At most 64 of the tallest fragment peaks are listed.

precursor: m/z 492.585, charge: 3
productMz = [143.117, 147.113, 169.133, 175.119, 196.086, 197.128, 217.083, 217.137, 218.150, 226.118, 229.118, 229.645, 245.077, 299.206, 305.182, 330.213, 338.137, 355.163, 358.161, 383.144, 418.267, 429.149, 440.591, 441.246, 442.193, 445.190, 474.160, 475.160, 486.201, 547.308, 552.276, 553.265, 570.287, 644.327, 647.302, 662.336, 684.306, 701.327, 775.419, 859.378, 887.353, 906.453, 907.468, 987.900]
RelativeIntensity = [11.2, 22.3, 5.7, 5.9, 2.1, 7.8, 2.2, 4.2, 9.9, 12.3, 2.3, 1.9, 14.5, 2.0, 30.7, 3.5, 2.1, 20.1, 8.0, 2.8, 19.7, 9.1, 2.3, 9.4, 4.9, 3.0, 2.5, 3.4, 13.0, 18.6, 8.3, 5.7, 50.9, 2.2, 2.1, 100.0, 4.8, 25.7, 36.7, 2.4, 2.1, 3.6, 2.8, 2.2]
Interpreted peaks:
662.336 y6
570.287 b5
775.419 y7
305.182 y3
701.327 b6
147.113 y1
355.163 int. PQE
418.267 y4
547.308 y5
245.077 int. DE
486.201 int. PQEM
226.118 int. PQ
218.150 y2
441.246 b4
552.276 b5-18
358.161 int. IDE
553.265 b5-17
442.193 int. SPQE
684.306 b6-17
906.453 y8
445.190 int. DELS
229.118 int. ID
644.327 y6-18
217.083 int. DE-28
Proposed peptide: KSPQEMIDELSAK (confident)
PTMs: none; Explained intensity: 85%; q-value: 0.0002; Neutral mass: 1474.733 Da; Stretches of unproven order: K1-Q4

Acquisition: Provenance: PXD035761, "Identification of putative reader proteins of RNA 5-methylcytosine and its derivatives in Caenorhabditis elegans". Species of origin: Caenorhabditis elegans. The sample: material: whole worm lysate, RNA bait pulldown; time: gravid adult; medium: NGM plates with E. coli HB101. The proteins had been digested by trypsin. Recorded on Q Exactive. These are deconvoluted peaks, so an ion of higher charge, the precursor included, can appear at its 1+ m/z.